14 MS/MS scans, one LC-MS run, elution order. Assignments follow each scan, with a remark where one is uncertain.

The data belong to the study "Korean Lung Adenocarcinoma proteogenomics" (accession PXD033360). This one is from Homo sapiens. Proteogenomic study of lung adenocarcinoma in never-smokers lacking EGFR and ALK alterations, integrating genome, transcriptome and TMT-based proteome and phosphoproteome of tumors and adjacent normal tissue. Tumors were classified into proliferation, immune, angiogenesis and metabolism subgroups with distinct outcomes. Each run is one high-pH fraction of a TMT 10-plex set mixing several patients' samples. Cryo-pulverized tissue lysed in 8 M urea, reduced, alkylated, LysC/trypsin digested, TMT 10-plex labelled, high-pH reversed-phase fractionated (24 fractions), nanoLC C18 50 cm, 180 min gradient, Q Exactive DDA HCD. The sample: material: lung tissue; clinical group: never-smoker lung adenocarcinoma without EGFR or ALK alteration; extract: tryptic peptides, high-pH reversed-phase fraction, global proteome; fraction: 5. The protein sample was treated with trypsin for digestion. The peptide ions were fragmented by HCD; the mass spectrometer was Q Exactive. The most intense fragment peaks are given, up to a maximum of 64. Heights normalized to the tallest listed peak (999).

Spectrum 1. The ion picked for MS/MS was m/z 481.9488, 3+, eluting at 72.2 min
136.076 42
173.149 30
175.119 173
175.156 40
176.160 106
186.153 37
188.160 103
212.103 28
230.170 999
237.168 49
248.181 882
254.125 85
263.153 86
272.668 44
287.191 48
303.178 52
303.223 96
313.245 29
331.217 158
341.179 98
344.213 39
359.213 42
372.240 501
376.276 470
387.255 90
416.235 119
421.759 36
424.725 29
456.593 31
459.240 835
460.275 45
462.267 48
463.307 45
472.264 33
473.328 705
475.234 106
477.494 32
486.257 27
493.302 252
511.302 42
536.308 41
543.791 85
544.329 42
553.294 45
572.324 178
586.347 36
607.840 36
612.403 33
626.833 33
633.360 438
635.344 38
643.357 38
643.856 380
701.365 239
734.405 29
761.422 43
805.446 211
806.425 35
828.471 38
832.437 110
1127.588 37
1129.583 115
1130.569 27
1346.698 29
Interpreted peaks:
tag ion 230.170
b2 459.240
y2 473.328
y4(2+) 372.240
y1 376.276
y6(2+) 493.302
b4 701.365
b3 572.324
y2(2+) 237.168
a3 544.329
b1 344.213
y3-NH3 612.403
b6(2+) 486.257
Ranked matches:
1) (tmt)-NDIENRPK(tmt) - 80%
Neutral mass: 1442.825 Da

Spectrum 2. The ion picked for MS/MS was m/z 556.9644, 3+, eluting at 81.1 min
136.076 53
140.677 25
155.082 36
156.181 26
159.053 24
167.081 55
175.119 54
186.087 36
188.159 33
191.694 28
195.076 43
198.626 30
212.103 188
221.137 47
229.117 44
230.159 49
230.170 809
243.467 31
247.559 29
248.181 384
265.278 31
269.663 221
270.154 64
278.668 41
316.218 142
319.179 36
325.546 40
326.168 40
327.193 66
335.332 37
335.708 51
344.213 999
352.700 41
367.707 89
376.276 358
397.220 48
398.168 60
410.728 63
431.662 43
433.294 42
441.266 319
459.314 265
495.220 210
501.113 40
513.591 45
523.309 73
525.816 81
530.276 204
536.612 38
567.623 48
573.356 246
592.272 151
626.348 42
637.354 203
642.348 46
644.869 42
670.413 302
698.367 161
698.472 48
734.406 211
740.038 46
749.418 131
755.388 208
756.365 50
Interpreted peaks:
b1 344.213
tag ion 230.170
y1 376.276
b2 441.266
y4-CH4SO 670.413
y2-CH4SO 459.314
y3-CH4SO 573.356
y4 734.406
PPNAD internal 495.220
y3 637.354
PPPNAD internal 592.272
a1 316.218
b5 749.418
y4(2+) 367.707
y2 523.309
PNAD internal 398.168
y4-CH4SO(2+) 335.708
y3(2+) 319.179
Ranked matches:
1) (tmt)-NPPPNADPNM(ox)K(tmt) - 99%
Mods: a TMT 6/10/11-plex tag on the N-terminus, oxidation on M10 and a TMT 6/10/11-plex tag on K11 | Neutral mass: 1667.871 Da

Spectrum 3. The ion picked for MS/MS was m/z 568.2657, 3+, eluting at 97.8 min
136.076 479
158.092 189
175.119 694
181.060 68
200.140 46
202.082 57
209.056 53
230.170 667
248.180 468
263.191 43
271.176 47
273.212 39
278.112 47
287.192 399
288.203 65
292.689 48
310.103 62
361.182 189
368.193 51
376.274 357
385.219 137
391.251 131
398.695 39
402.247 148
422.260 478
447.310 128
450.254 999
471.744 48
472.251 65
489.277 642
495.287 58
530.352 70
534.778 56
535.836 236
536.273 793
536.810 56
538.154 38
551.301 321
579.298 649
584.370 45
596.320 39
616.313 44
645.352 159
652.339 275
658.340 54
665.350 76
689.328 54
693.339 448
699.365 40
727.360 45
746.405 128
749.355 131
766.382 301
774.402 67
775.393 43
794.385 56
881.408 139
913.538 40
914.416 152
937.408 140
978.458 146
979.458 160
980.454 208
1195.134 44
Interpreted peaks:
b2 450.254
y1 175.119
tag ion 230.170
b3 579.298
y4 489.277
immonium Y 136.076
a2 422.260
b4 693.339
b1 287.192
a3 551.301
y6 766.382
y5 652.339
y1-NH3 158.092
y3 402.247
b6 937.408
y7 881.408
y3-NH3 385.219
y6-NH3 749.355
y4-NH3 472.251
y2 288.203
SN internal 202.082
y2-NH3 271.176
NY internal 278.112
Ranked matches:
1) (tmt)-GYENEDNYSNIR - 99%
Mods: a TMT 6/10/11-plex tag on the N-terminus | Neutral mass: 1701.775 Da

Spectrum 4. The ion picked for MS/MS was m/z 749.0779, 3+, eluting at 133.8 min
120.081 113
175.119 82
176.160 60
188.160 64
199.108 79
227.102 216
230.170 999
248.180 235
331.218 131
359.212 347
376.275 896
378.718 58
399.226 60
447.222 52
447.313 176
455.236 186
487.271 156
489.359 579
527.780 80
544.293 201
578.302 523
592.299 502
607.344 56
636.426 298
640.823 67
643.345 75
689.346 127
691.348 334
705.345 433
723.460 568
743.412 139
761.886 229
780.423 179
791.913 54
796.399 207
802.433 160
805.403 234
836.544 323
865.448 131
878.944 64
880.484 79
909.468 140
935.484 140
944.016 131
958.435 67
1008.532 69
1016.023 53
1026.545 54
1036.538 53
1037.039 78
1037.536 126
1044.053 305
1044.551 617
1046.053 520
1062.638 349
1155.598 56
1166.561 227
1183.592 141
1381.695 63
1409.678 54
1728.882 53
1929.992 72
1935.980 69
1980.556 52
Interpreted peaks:
tag ion 230.170
y1 376.275
y2 489.359
y4 723.460
b8(2+) 592.299
b10(2+) 705.345
y7 1062.638
b1 359.212
y5 836.544
y3 636.426
b12(2+) 805.403
b11(2+) 761.886
b8-NH3 1166.561
EP internal 227.102
b12-H2O(2+) 796.399
b3 544.293
b6-NH3(2+) 455.236
b5-NH3 780.423
b2 487.271
b8 1183.592
b14(2+) 935.484
b6-NH3 909.468
a1 331.218
y14(2+) 944.016
immonium F 120.081
b7(2+) 527.780
EP-CO internal 199.108
b9(2+) 640.823
b13(2+) 878.944
a10 1381.695
b5(2+) 399.226
a8 1155.598
b10 1409.678
b7-H2O 1036.538
Ranked matches:
1) (tmt)-EQGPREQEPELSFLK(tmt) - 99%
Mods: a TMT 6/10/11-plex tag on the N-terminus and a TMT 6/10/11-plex tag on K15 | Neutral mass: 2244.212 Da

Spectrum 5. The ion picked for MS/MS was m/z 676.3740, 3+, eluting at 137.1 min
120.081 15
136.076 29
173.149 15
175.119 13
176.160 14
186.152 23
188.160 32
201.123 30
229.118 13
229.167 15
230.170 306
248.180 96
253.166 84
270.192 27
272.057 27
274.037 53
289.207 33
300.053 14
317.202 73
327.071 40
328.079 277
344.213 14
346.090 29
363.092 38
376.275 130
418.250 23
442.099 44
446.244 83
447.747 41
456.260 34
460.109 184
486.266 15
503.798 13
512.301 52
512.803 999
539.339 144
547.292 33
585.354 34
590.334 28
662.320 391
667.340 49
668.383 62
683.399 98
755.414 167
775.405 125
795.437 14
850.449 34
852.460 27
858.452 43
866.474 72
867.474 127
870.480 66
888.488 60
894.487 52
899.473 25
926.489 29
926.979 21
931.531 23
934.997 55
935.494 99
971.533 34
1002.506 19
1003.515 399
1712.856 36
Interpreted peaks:
y6(2+) 512.803
b7 1003.515
b4 662.320
tag ion 230.170
y4 755.414
y2 539.339
y1 376.275
b5 775.405
y9(2+) 683.399
b2 446.244
b1 317.202
b6-H2O 870.480
y3 668.383
b6 888.488
y5-NH3 894.487
y5-NH3(2+) 447.747
y5(2+) 456.260
a1 289.207
b3 547.292
DL-CO internal 201.123
immonium Y 136.076
IR internal 270.192
a2 418.250
IRSE internal 486.266
DL internal 229.118
y6-H2O(2+) 503.798
Ranked matches:
1) (tmt)-SETDLLDIRSEYK(tmt) - 99%
Mods: a TMT 6/10/11-plex tag on the N-terminus and a TMT 6/10/11-plex tag on K13 | Neutral mass: 2026.100 Da

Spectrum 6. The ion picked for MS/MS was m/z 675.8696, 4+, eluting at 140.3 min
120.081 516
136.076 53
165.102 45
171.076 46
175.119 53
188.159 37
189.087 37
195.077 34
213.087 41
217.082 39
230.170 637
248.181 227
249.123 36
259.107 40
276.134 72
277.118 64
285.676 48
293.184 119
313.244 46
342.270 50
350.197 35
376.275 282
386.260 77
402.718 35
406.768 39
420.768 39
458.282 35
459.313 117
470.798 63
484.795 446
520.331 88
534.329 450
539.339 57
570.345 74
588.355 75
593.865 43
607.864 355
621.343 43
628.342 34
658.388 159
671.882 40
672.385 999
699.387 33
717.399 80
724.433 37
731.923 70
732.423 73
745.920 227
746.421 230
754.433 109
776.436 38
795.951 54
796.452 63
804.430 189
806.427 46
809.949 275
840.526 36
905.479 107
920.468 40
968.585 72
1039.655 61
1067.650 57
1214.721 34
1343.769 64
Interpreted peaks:
b9(2+) 672.385
tag ion 230.170
immonium F 120.081
b7(2+) 534.329
b6(2+) 484.795
b8(2+) 607.864
y1 376.275
b11(2+) 809.949
b10(2+) isotope 746.421
b10(2+) 745.920
y5-CH4SO 804.430
y2-CH4SO 459.313
y6-CH4SO 905.479
y4-CH4SO 717.399
y3-CH4SO 588.355
FQ internal 276.134
b6 968.585
b9 1343.769
FE internal 277.118
a7 1039.655
b7 1067.650
TS-H2O internal 171.076
FE-H2O internal 259.107
b5(2+) 420.768
SE internal 217.082
b4-NH3 724.433
TS internal 189.087
FE-CO internal 249.123
b5 840.526
b8 1214.721
Ranked matches:
1) (tmt)-IRQNVQVFEFQLTSEEM(ox)K(tmt) - 90%
Mods: a TMT 6/10/11-plex tag on the N-terminus, oxidation on M17 and a TMT 6/10/11-plex tag on K18 | Neutral mass: 2699.449 Da

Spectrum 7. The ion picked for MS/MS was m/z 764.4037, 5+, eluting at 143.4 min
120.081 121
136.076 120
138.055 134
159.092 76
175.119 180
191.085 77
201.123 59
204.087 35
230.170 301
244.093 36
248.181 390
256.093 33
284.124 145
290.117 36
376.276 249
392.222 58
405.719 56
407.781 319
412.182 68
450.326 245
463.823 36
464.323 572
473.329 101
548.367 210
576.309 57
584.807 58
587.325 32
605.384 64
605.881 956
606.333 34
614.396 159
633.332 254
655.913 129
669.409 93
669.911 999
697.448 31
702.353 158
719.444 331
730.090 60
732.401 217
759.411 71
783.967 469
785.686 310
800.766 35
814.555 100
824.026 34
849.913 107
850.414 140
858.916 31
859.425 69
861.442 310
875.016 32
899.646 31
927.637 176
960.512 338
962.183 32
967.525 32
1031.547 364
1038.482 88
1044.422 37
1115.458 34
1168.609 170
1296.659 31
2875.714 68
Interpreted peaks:
b8(2+) 669.911
b7(2+) 605.881
b4(2+) 464.323
b10(2+) 783.967
y10 1031.547
y9 960.512
b9(2+) 719.444
b3(2+) 407.781
y8 861.442
tag ion 230.170
y6 633.332
y7 732.401
b6(2+) 548.367
y1 175.119
b4 927.637
y11 1168.609
PAD internal 284.124
y16-H2O(2+) isotope 850.414
immonium F 120.081
y16-H2O(2+) 849.913
b3 814.555
PADQ internal 412.182
LS internal 201.123
y11(2+) 584.807
y5 576.309
MSA internal 290.117
DQ internal 244.093
b12-H2O(2+) 875.016
y16(2+) 858.916
a4 899.646
y12 1296.659
Ranked matches:
1) (tmt)-K(tmt)LNIPADQVELSM(ox)GMSADFQHAVEVGSTNVR - 50%
2) (tmt)-K(tmt)LNIPADQVELSMGM(ox)SADFQHAVEVGSTNVR - 40%
Neutral mass: 3816.982 Da

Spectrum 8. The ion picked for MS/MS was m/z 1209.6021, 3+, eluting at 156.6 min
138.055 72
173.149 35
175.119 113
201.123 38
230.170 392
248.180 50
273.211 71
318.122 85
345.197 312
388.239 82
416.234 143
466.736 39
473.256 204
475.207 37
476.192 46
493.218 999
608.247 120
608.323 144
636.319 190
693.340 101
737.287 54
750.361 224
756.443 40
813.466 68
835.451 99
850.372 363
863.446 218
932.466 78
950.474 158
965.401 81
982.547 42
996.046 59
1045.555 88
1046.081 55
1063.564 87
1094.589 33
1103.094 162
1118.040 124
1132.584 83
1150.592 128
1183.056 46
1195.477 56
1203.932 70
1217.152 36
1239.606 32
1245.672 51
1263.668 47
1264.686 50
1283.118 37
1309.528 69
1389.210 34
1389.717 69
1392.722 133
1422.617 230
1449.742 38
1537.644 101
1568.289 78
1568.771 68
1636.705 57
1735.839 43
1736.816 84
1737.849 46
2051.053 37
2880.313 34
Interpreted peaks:
y4 493.218
tag ion 230.170
y7 850.372
b1 345.197
y12 1422.617
b6 750.361
b7 863.446
b3 473.256
b4 636.319
b18(2+) 1103.094
b8 950.474
a4 608.323
b2 416.234
b12 1392.722
b10 1150.592
y18(2+) 1118.040
y5 608.247
y1 175.119
y13 1537.644
b5 693.340
a7 835.451
b9-H2O 1045.555
b9 1063.564
y2-NH3 318.122
b10-H2O 1132.584
a2 388.239
y8 965.401
b8-H2O 932.466
prec-NH3(3+) 1203.932
y11 1309.528
b23(2+) isotope 1389.717
y27-H2O(2+) 1568.771
b16(2+) 996.046
y14 1636.705
y6 737.287
b11-H2O 1245.672
b11 1263.668
y4-NH3 476.192
PSK(tmt)VD internal 756.443
LS internal 201.123
b13 1449.742
y4-H2O 475.207
b23(2+) 1389.210
b18-NH3(2+) 1094.589
Ranked matches:
1) (tmt)-DAGYGGLSLSIEGPSK(tmt)VDINTEDLEDGTC(cam)R - 99%
Mods: a TMT 6/10/11-plex tag on the N-terminus, a TMT 6/10/11-plex tag on K16 and carbamidomethylation on C29 | Neutral mass: 3625.784 Da

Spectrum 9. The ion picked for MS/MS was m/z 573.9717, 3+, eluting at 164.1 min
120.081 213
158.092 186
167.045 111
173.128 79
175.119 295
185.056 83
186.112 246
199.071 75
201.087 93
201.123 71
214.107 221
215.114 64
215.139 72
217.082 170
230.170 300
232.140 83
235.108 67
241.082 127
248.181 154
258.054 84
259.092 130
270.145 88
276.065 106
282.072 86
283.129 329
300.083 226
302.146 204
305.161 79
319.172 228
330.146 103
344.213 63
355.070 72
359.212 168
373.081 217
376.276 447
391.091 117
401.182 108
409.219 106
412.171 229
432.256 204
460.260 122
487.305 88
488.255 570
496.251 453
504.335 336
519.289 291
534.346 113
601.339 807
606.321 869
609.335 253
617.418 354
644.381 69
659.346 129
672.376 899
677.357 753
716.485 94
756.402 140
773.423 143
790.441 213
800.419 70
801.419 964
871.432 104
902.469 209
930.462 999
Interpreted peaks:
b6 930.462
b5 801.419
b4 672.376
y6 606.321
b3 601.339
y7 677.357
b2 488.255
tag ion 230.170
y1 175.119
y5 519.289
y3 319.172
y8 790.441
a6 902.469
y4 432.256
y3-NH3 302.146
y1-NH3 158.092
b1 359.212
a5 773.423
EE internal 259.092
y7-H2O 659.346
EE-H2O internal 241.082
a2 460.260
AE internal 201.087
y2 232.140
SL-CO internal 173.128
SL internal 201.123
a4 644.381
y2-NH3 215.114
Ranked matches:
1) (tmt)-EELAEELASSLSGR - 99%
Mods: a TMT 6/10/11-plex tag on the N-terminus | Neutral mass: 1718.893 Da

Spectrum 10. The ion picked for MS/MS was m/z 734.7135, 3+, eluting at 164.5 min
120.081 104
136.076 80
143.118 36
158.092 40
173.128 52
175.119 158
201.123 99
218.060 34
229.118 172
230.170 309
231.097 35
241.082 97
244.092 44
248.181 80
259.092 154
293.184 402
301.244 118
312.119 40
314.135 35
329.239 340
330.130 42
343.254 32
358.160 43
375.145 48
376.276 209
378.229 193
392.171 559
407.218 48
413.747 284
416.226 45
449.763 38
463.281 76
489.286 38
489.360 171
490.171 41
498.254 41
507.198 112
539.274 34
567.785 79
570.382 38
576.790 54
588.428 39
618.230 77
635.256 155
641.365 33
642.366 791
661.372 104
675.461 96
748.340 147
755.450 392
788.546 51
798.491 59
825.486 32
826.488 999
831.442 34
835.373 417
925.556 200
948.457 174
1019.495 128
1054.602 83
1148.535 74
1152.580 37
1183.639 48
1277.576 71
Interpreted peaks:
b6 826.488
b4 642.366
y3 392.171
y7 835.373
b5 755.450
b1 329.239
tag ion 230.170
b7 925.556
y8 948.457
DL internal 229.118
y1 175.119
y5 635.256
EE internal 259.092
y6 748.340
y9 1019.495
a1 301.244
y4 507.198
LS internal 201.123
EE-H2O internal 241.082
b8 1054.602
y5-NH3 618.230
y10 1148.535
y11 1277.576
a6 798.491
LS-CO internal 173.128
y3-NH3 375.145
b9 1183.639
QD internal 244.092
VEE internal 358.160
EEA internal 330.130
y4-NH3 490.171
PTDLA internal 498.254
y1-NH3 158.092
EEA-H2O internal 312.119
PTD internal 314.135
EE-CO internal 231.097
GC(cam) internal 218.060
Ranked matches:
1) (tmt)-VPTDLAVEEALSLQDGC(cam)R - 99%
Mods: a TMT 6/10/11-plex tag on the N-terminus and carbamidomethylation on C17 | Neutral mass: 2201.119 Da

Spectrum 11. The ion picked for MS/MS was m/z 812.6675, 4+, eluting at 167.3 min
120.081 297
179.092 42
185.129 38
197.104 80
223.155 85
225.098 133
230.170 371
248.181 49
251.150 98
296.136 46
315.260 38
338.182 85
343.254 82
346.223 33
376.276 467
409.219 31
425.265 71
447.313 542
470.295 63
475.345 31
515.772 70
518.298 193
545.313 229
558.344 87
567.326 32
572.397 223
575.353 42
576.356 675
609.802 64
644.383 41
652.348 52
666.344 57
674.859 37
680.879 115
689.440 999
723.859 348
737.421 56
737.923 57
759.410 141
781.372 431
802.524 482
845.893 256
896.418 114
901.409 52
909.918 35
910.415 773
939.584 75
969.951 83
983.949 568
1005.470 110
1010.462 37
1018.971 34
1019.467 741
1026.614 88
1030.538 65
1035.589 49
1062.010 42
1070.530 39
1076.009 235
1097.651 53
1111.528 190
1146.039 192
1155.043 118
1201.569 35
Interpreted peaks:
y4 689.440
b14(2+) 910.415
b16(2+) 1019.467
y3 576.356
b15(2+) 983.949
y2 447.313
y5 802.524
y1 376.276
b12(2+) 781.372
tag ion 230.170
b11(2+) 723.859
immonium F 120.081
b13(2+) 845.893
b17(2+) 1076.009
b3 545.313
b19-H2O(2+) 1146.039
b18(2+) 1111.528
b5 759.410
SH internal 225.098
b19(2+) 1155.043
HL internal 251.150
y7 1026.614
y3-H2O 558.344
HL-CO internal 223.155
SHL internal 338.182
b1 343.254
SH-CO internal 197.104
y6 939.584
b7(2+) 515.772
b7 1030.538
b9(2+) 609.802
y6(2+) 470.295
b10(2+) 666.344
y8 1097.651
b14-H2O(2+) 901.409
ASH internal 296.136
b4 644.383
b8-NH3 1070.530
a1 315.260
AL internal 185.129
b16-H2O(2+) 1010.462
b9-NH3 1201.569
LASH internal 409.219
Ranked matches:
1) (tmt)-LSDVDRDGMLDDEEFALASHLIEAK(tmt) - 99%
Mods: a TMT 6/10/11-plex tag on the N-terminus and a TMT 6/10/11-plex tag on K25 | Neutral mass: 3246.641 Da

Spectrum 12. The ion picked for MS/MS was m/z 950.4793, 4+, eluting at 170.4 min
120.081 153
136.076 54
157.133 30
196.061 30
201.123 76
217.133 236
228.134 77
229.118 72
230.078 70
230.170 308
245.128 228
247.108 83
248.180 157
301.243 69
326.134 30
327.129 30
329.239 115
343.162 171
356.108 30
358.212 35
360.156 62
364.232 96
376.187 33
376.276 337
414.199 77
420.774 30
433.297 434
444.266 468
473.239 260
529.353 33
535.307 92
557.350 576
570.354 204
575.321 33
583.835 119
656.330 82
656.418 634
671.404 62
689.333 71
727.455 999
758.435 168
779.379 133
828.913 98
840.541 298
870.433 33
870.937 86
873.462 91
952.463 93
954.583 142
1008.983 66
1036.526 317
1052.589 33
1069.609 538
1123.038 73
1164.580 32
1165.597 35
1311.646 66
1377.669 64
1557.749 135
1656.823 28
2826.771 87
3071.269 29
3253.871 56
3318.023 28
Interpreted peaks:
b5 727.455
b4 656.418
b3 557.350
b8 1069.609
b2 444.266
y2 433.297
y1 376.276
y7 1036.526
tag ion 230.170
b6 840.541
DPFI internal 473.239
PF-CO internal 217.133
PF internal 245.128
y3 570.354
IND internal 343.162
y5 758.435
immonium F 120.081
b7 954.583
y11-CH4SO 1557.749
b1 329.239
y6 873.462
y9(2+) 656.330
IN internal 228.134
AIND internal 414.199
DI-CO internal 201.123
DI internal 229.118
ND internal 230.078
a1 301.243
y9 1311.646
DPF internal 360.156
y4 671.404
immonium Y 136.076
PFI internal 358.212
a3 529.353
b8-NH3 1052.589
FID internal 376.187
y8 1164.580
NDP internal 327.129
y12-CH4SO 1656.823
Ranked matches:
1) (tmt)-VDIVAINDPFIDLNYM(ox)VYM(ox)FQYDSTHGK(tmt) - 99%
Mods: a TMT 6/10/11-plex tag on the N-terminus, oxidation on M16, oxidation on M19 and a TMT 6/10/11-plex tag on K28 | Neutral mass: 3797.888 Da

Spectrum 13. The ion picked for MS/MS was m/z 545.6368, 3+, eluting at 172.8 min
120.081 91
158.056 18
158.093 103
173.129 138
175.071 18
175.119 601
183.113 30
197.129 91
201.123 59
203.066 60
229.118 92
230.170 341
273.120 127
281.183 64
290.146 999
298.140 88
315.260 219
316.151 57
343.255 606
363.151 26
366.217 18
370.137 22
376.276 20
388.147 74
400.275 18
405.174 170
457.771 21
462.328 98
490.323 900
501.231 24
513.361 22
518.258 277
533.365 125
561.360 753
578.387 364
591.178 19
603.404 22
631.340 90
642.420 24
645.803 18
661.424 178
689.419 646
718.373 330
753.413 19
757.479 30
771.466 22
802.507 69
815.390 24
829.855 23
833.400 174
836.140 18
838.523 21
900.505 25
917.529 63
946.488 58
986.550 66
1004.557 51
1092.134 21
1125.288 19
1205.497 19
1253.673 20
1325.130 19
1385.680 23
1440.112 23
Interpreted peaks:
y2 290.146
b2 490.323
b3 561.360
b4 689.419
b1 343.255
y1 175.119
tag ion 230.170
y6 718.373
y4 518.258
a1 315.260
a4 661.424
y7 833.400
y3 405.174
SI-CO internal 173.129
y2-NH3 273.120
a3 533.365
y1-NH3 158.093
a2 462.328
LD internal 229.118
immonium F 120.081
y5 631.340
LDS-H2O internal 298.140
y3-NH3 388.147
b5 802.507
b7-H2O 986.550
b6 917.529
DS internal 203.066
SI internal 201.123
y8 946.488
LDS internal 316.151
b7 1004.557
SI-H2O internal 183.113
b6-NH3 900.505
y7-H2O 815.390
y4-NH3 501.231
DS-CO internal 175.071
Ranked matches:
1) (tmt)-IFAQLDSIIDDR - 99%
Mods: a TMT 6/10/11-plex tag on the N-terminus | Neutral mass: 1633.889 Da

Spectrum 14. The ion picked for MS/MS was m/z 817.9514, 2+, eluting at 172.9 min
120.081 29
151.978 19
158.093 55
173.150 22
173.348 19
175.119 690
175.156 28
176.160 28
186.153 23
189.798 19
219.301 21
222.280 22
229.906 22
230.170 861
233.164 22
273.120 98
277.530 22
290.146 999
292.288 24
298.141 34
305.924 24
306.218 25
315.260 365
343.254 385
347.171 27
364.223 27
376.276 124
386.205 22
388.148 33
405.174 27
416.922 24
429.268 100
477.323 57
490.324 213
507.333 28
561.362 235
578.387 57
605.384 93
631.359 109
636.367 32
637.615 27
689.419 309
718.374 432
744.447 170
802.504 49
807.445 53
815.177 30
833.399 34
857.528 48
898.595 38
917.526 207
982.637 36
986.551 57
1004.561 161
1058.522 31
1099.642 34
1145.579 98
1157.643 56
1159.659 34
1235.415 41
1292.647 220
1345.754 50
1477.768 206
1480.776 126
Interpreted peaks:
y2 290.146
tag ion 230.170
y1 175.119
y6 718.374
b1 343.254
a1 315.260
b4 689.419
b3 561.362
y11 1292.647
b2 490.324
b6 917.526
b7 1004.561
y2-NH3 273.120
y10 1145.579
b7-H2O 986.551
y1-NH3 158.093
b10 1345.754
b5 802.504
b8-H2O 1099.642
y7 833.399
y3-NH3 388.148
immonium F 120.081
FAQ internal 347.171
y3 405.174
Ranked matches:
1) (tmt)-IFAQLDSIIDDR - 99%
Mods: a TMT 6/10/11-plex tag on the N-terminus | Neutral mass: 1633.888 Da
Likely co-fragmented peptide: (tmt)-QATTIIADNIIFLSDQTK(tmt) (3+, m/z 817.47): y1 376.276, b2 429.268, y2 477.323, y3 605.384, b4 631.359, b5 744.447, y5 807.445, b6 857.528, b9 1157.643